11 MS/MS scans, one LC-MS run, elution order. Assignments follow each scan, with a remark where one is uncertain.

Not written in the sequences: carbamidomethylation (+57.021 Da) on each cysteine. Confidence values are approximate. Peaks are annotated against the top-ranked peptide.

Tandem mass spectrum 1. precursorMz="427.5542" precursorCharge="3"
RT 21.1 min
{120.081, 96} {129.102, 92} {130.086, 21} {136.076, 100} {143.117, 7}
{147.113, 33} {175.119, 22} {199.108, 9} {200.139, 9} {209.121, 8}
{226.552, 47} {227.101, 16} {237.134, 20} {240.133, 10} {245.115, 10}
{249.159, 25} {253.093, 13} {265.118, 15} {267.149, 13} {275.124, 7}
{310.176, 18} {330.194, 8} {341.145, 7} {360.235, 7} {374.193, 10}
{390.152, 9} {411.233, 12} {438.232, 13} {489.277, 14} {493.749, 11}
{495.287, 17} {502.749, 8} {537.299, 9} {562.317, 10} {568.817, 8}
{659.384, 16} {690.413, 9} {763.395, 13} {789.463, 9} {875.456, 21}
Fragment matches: 136.08 = imm(Y); 175.12 = y1; 249.16 = a2; 330.19 = y6 2+; 360.24 = y3; 438.23 = y8 2+; 489.28 = y4; 493.75 = y9-H2O 2+; 502.75 = y9 2+; 659.38 = y6; 875.46 = y8
Interpretation: LYESEGIEKGR
Estimated probability: 99%
Calculated monoisotopic mass: 1279.6408 Da
Species: Fervidobacterium changbaicum
Measured neutral mass: 1279.641 Da

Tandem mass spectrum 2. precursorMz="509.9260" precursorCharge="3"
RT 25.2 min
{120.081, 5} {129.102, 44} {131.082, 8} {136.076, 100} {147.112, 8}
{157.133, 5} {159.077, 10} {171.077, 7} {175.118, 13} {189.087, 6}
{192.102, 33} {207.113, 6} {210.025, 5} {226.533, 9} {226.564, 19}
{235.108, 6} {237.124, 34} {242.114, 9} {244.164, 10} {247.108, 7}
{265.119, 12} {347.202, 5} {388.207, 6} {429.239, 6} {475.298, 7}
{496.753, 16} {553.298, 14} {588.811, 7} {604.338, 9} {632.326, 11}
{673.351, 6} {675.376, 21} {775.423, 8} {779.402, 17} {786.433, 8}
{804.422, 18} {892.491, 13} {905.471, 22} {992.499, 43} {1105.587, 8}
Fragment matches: 131.08 = internal SA-CO; 136.08 = imm(Y); 159.08 = internal SA; 171.08 = internal TS-H2O; 175.12 = y1; 189.09 = internal TS; 237.12 = a2; 247.11 = b2-H2O; 265.12 = b2; 347.20 = y3; 475.30 = y4; 496.75 = y9 2+; 553.30 = y10 2+; 588.81 = y11 2+; 604.34 = y5; 632.33 = y12 2+; 675.38 = y6; 804.42 = y7; 905.47 = y8; 992.50 = y9; 1105.59 = y10
Interpretation: YTSALSTEAEKTAR
Estimated probability: 99%
Calculated monoisotopic mass: 1526.7577 Da
Species: Fervidobacterium changbaicum
Measured neutral mass: 1526.756 Da

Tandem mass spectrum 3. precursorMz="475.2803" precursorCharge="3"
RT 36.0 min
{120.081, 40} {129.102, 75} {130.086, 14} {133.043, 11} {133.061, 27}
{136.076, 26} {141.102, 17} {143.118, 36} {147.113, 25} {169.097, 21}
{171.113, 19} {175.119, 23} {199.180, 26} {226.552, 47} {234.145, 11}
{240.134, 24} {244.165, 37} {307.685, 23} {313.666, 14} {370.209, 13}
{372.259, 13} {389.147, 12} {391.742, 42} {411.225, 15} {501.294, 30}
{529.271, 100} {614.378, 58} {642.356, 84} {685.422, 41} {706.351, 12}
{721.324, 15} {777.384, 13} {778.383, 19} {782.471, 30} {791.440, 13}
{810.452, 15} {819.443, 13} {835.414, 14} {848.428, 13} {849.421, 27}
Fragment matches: 129.10 = y1-H2O; 130.09 = y1-NH3; 141.10 = internal PA-CO; 147.11 = y1; 169.10 = internal PA; 244.17 = y2; 370.21 = b7 2+; 372.26 = y3; 391.74 = y7 2+; 411.23 = internal ELPA; 529.27 = b5; 614.38 = y5; 642.36 = b6; 685.42 = y6; 782.47 = y7; 810.45 = b8
Interpretation: GSRVELPALEKPK
Estimated probability: 99%
Calculated monoisotopic mass: 1422.8195 Da
Species: Fervidobacterium changbaicum
Measured neutral mass: 1422.819 Da

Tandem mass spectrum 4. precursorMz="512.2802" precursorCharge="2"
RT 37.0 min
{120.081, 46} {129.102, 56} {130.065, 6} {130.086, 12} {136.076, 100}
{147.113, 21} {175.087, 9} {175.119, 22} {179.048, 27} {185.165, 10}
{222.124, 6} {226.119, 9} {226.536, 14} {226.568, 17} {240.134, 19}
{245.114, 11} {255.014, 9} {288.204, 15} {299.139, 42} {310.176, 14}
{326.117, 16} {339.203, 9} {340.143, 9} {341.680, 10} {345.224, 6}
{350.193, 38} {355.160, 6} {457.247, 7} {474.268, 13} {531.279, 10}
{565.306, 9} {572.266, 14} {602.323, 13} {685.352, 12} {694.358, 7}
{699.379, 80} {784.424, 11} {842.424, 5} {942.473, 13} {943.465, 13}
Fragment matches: 120.08 = imm(F); 129.10 = y1-H2O; 130.09 = y1-NH3; 136.08 = imm(Y); 147.11 = y1; 222.12 = b2-H2O; 240.13 = b2; 310.18 = y2; 339.20 = b3; 457.25 = y3; 572.27 = y4; 685.35 = y5; 784.42 = y6
Interpretation: (pyro)-QKVIDFYK
Estimated probability: 99%
Calculated monoisotopic mass: 1022.5437 Da
Measured neutral mass: 1022.546 Da

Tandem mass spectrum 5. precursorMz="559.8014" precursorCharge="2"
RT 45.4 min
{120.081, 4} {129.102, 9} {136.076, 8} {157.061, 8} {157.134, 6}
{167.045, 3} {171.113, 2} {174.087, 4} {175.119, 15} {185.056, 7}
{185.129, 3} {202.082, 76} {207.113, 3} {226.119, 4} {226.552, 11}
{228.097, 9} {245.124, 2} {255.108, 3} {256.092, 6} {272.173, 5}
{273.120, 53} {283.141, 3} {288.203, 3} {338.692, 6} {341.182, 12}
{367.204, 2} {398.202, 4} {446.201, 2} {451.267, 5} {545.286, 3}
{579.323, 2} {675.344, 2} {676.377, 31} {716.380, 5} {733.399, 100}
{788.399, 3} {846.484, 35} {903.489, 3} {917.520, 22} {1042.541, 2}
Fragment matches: 136.08 = imm(Y); 157.13 = internal AL-CO; 171.11 = internal LG; 174.09 = a2; 175.12 = y1; 185.06 = b2-NH3; 185.13 = internal AL; 202.08 = b2; 226.12 = internal PQ; 245.12 = a3; 255.11 = b3-H2O; 256.09 = b3-NH3; 273.12 = b3; 283.14 = internal GPQ; 288.20 = y2; 338.69 = y5 2+; 367.20 = y6 2+; 446.20 = internal GPQY; 451.27 = y3; 579.32 = y4; 676.38 = y5; 716.38 = y6-NH3; 733.40 = y6; 846.48 = y7; 917.52 = y8
Interpretation: SNALGPQYLR
Estimated probability: 99%
Calculated monoisotopic mass: 1117.5880 Da
Species: Fervidobacterium changbaicum
Measured neutral mass: 1117.588 Da

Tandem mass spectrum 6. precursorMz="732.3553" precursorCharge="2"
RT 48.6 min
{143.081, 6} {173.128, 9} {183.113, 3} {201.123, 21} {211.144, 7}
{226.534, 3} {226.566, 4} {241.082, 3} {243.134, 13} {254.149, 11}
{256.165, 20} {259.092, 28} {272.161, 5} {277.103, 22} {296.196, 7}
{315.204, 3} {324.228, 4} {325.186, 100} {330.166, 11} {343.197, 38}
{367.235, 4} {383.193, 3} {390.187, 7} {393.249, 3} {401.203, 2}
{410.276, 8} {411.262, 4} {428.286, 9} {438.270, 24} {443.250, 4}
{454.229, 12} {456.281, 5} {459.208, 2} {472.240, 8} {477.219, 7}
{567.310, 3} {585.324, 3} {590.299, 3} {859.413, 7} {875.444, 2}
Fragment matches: 201.12 = a2; 859.41 = y7
Interpretation: VEYNVPESEIER
Estimated probability: 60%
Measured neutral mass: 1462.696 Da

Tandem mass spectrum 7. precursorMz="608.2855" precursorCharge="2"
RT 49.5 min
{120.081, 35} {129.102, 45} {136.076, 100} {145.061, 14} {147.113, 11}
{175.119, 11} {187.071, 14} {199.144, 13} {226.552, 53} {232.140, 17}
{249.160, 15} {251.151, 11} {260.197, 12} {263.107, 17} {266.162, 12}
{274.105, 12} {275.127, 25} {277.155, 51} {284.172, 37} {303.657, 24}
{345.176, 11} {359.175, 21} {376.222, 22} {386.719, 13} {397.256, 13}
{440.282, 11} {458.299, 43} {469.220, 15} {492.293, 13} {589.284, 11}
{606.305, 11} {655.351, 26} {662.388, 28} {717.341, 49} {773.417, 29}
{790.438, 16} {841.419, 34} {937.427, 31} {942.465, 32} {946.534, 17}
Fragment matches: 120.08 = imm(F); 136.08 = imm(Y); 145.06 = b2; 175.12 = y1; 232.14 = y2; 274.11 = b3; 492.29 = y4; 655.35 = y5; 841.42 = y7; 942.47 = y8
Interpretation: SGETGEYFIGR
Estimated probability: 99%
Calculated monoisotopic mass: 1214.5568 Da
Species: Fervidobacterium changbaicum
Measured neutral mass: 1214.556 Da

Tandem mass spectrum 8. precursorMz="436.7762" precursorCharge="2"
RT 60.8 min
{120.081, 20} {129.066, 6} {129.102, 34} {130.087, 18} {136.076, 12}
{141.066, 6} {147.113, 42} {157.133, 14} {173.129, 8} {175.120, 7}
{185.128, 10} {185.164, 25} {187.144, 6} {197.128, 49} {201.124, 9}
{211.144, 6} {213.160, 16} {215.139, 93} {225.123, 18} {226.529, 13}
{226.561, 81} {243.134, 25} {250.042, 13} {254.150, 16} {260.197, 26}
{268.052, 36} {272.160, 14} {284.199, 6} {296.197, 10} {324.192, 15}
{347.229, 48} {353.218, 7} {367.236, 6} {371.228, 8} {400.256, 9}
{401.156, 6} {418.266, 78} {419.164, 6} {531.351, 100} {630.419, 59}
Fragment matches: 129.10 = y1-H2O; 130.09 = y1-NH3; 147.11 = y1; 157.13 = internal LA-CO; 185.13 = internal LA; 185.16 = internal LV-CO; 201.12 = y4-NH3 2+; 213.16 = internal LV; 215.14 = a2; 225.12 = b2-H2O; 243.13 = b2; 254.15 = internal LAS-H2O; 260.20 = y2; 272.16 = internal LAS; 284.20 = internal VLA; 324.19 = b3-H2O; 347.23 = y3; 371.23 = internal VLAS; 400.26 = y4-H2O; 418.27 = y4; 531.35 = y5; 630.42 = y6
Interpretation: ELVLASLK
Estimated probability: 99%
Calculated monoisotopic mass: 871.5379 Da
Species: Fervidobacterium changbaicum
Measured neutral mass: 871.538 Da

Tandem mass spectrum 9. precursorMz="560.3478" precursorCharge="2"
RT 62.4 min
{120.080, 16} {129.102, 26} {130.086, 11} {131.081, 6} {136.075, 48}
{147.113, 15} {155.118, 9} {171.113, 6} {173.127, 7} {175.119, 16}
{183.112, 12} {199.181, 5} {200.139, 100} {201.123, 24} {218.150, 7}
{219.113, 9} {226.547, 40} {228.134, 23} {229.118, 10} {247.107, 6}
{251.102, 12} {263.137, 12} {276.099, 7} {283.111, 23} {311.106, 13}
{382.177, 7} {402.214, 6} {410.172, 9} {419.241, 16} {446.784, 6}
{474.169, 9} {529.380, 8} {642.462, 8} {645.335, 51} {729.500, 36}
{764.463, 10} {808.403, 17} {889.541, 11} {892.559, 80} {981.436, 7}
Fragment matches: 129.10 = y1-H2O; 130.09 = y1-NH3; 136.08 = imm(Y); 147.11 = y1; 173.13 = internal SL-CO; 183.11 = internal SL-H2O; 200.14 = a2; 201.12 = internal SL; 228.13 = b2; 251.10 = internal YS; 446.78 = y7 2+; 529.38 = y4; 642.46 = y5; 729.50 = y6; 892.56 = y7
Interpretation: NIYSLLIRK
Estimated probability: 99%
Calculated monoisotopic mass: 1118.6812 Da
Species: Fervidobacterium changbaicum
Measured neutral mass: 1118.681 Da

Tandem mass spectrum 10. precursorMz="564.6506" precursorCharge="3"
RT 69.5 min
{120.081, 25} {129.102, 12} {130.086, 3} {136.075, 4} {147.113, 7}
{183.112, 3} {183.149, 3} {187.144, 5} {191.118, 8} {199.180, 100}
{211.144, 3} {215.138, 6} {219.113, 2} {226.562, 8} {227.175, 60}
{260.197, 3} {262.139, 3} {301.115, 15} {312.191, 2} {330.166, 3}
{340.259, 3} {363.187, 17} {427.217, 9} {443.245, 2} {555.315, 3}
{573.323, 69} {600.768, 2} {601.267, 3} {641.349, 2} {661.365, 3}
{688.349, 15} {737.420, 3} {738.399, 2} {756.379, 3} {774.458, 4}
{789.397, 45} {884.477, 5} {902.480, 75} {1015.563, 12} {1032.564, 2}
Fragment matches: 120.08 = imm(F); 129.10 = y1-H2O; 130.09 = y1-NH3; 147.11 = y1; 187.14 = y3 2+; 191.12 = a2; 219.11 = b2; 260.20 = y2; 737.42 = y12 2+; 1032.56 = y8
Interpretation: AFDVVKDTKEWIIK
Estimated probability: 90%
Calculated monoisotopic mass: 1690.9294 Da
Species: Fervidobacterium changbaicum
Measured neutral mass: 1690.930 Da
Probable co-eluting peptide: LLLTDPITDK (2+, m/z 564.83): 227.18 = b2; 262.14 = y2; 340.26 = b3; 363.19 = y3; 573.32 = y5; 688.35 = y6; 789.40 = y7; 902.48 = y8; 1015.56 = y9

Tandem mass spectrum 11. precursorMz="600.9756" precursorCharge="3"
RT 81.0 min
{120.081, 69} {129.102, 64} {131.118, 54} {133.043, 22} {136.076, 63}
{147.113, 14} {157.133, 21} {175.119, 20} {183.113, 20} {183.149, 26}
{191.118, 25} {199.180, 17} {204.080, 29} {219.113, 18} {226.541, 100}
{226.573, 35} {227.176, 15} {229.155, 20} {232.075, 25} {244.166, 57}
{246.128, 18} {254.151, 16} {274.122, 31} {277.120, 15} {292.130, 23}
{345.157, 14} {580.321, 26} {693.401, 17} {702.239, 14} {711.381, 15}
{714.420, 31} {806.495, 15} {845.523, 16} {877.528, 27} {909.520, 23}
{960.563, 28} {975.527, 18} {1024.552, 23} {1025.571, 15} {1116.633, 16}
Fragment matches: 120.08 = imm(F); 129.10 = y1-H2O; 133.04 = imm(C(cam)); 147.11 = y1; 244.17 = y2; 246.13 = a2; 274.12 = b2; 345.16 = b3; 580.32 = y5; 693.40 = y6; 806.50 = y7; 877.53 = y8; 960.56 = y9-CH4SO; 1024.55 = y9
Interpretation: ICAFEGVM(ox)ALLHAQPK
Estimated probability: 99%
Calculated monoisotopic mass: 1799.9062 Da
Species: Fervidobacterium changbaicum
Measured neutral mass: 1799.905 Da

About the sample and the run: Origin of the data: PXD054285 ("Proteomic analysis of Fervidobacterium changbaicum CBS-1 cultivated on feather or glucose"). Organism of origin: Fervidobacterium changbaicum. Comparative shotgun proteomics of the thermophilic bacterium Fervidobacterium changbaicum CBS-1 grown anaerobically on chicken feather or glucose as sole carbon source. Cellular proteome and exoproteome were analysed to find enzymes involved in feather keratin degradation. Sample details: strain: CBS-1; genome: CP026721. Enzymatic digestion was performed using trypsin. These spectra were measured on Orbitrap Exploris 480.